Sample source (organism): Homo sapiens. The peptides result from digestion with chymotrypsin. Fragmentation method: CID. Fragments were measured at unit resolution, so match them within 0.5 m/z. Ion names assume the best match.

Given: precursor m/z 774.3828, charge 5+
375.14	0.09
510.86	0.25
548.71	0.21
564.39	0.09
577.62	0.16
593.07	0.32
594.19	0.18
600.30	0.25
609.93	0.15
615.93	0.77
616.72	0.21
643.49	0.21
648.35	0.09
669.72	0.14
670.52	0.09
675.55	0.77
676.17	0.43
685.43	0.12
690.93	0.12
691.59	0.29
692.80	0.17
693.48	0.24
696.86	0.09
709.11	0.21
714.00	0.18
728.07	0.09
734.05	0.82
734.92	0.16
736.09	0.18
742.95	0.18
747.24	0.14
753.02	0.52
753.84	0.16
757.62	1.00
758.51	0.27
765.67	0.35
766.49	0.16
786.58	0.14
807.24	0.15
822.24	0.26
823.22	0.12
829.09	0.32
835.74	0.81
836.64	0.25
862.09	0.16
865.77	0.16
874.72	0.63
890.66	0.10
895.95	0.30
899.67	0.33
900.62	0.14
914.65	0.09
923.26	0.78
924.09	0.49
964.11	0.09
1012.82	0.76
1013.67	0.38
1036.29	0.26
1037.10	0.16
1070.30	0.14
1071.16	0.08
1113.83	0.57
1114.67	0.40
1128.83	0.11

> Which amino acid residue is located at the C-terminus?
F = phenylalanine.

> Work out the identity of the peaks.
375.14  b3
564.39  y9++
593.07  y10++
675.55  y18+++
709.11  b12++
734.05  b19+++
742.95  y20+++
753.02  b20+++
757.62  y13++
765.67  b13++
829.09  b22+++
899.67  y16++
923.26  b16++
964.11  y17++
1012.82  y18++
1036.29  b18++
1070.30  y19++
1113.83  y20++
1128.83  b20++

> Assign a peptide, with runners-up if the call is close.
C[Carbamidomethyl]VDPRHRQGPVNLLSDPEQGVEVTGQYEREKAGF (99%)

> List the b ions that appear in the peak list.
b3, b12, b13, b16, b18, b19, b20 and b22.

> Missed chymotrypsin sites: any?
After L13, L14 and Y27; 3 in total.